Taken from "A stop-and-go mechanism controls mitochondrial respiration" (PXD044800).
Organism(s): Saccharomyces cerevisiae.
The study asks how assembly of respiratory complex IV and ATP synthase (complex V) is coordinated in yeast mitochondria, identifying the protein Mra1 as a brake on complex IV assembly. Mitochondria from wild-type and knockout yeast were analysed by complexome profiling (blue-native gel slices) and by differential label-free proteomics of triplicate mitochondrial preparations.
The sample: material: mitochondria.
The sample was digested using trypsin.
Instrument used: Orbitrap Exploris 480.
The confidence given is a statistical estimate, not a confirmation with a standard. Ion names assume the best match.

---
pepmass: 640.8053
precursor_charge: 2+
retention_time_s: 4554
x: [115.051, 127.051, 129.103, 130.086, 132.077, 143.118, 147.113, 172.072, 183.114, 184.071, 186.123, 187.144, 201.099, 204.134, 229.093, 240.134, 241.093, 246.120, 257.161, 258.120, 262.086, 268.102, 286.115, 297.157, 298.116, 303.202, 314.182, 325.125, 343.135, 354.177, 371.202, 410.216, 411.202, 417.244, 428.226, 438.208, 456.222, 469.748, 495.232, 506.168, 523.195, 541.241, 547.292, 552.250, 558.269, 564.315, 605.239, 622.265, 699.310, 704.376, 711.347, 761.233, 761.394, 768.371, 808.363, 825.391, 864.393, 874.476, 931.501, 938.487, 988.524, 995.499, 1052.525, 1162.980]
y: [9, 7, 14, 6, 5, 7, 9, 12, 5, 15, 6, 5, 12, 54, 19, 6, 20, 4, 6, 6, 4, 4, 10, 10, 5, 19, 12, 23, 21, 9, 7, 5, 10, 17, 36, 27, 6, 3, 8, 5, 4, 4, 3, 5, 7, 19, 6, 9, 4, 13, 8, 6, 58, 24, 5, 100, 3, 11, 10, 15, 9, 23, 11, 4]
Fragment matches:
147.113 y1
204.134 y2
303.202 y3
417.244 y4
564.315 y5
711.347 y6
768.371 y7
825.391 y8
938.487 y9
469.748 y9++
995.499 y10
1052.525 y11
115.051 b2
172.072 b3
229.093 b4
286.115 b5
343.135 b6
456.222 b7
129.103 y1-H2O
130.086 y1-NH3
186.123 y2-H2O
547.292 y5-NH3
704.376 y7-CH4SO
761.394 y8-CH4SO
808.363 y8-NH3
874.476 y9-CH4SO
931.501 y10-CH4SO
988.524 y11-CH4SO
268.102 b5-H2O
325.125 b6-H2O
438.208 b7-H2O
495.232 b8-H2O
552.250 b9-H2O
201.099 a4
258.120 a5
428.226 a7
262.086 internal GGM[Oxidation]
ID: GGGGGGLGGM[Oxidation]FNVGK
Est. probability: 0.99
Modifications: oxidation on M10; Formula: C53H85N17O18S; Theoretical neutral mass: 1279.5979 Da; Share of listed intensity explained: 77%; Bond coverage: 13 of 14; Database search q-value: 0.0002; Organism: Saccharomyces cerevisiae; Neutral mass: 1279.596 Da; Cleavage: one end was not made by the enzyme; Order taken from the database: none